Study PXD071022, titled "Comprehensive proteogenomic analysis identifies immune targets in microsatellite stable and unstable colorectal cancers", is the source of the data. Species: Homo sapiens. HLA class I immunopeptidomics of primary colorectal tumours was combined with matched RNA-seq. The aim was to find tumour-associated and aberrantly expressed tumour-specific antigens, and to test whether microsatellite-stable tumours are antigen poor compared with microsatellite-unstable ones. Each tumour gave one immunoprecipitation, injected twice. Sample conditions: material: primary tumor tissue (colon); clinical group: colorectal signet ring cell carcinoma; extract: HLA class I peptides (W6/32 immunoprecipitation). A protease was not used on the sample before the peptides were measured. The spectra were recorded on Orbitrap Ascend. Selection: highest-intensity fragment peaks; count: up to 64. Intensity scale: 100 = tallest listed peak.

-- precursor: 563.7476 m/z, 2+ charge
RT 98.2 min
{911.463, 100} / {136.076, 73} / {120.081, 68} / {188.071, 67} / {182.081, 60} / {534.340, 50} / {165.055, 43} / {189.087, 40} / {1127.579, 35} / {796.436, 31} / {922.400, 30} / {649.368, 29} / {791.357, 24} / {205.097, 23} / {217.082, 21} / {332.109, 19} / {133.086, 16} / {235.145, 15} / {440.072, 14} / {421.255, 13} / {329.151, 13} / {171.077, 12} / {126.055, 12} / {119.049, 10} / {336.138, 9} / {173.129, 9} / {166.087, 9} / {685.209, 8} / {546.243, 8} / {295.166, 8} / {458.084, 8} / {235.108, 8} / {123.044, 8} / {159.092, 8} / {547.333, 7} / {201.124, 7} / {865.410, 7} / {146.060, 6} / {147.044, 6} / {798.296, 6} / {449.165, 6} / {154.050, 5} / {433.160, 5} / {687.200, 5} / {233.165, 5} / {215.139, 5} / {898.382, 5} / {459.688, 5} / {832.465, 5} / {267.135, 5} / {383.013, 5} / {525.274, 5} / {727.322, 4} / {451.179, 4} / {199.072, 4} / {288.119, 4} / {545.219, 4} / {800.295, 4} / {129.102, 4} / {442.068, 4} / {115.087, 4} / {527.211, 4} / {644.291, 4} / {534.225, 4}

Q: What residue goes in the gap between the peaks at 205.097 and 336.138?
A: Gap of 131.041 observed, consistent with residue mass 131.040 for methionine (M).

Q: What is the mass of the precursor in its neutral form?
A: 1125.481 Da, the result of (m/z minus 1.00728) times 2.

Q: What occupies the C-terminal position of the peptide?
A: Residue: tryptophan (W).

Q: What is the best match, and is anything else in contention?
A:
* KEDGDVFMW	99%

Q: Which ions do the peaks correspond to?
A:
mz,ion
205.097,y1
336.138,y2
545.219,b5
644.291,b6
791.357,b7
922.400,b8
527.211,b5-H2O
120.081,immonium F
159.092,immonium W
Looks chimeric with: SEDFDIRVF, 2+, precursor 564.27. Ions: y1 166.087, b2 217.082, b3 332.109, y3 421.255, y4 534.340, y5 649.368, y6 796.436, y7 911.463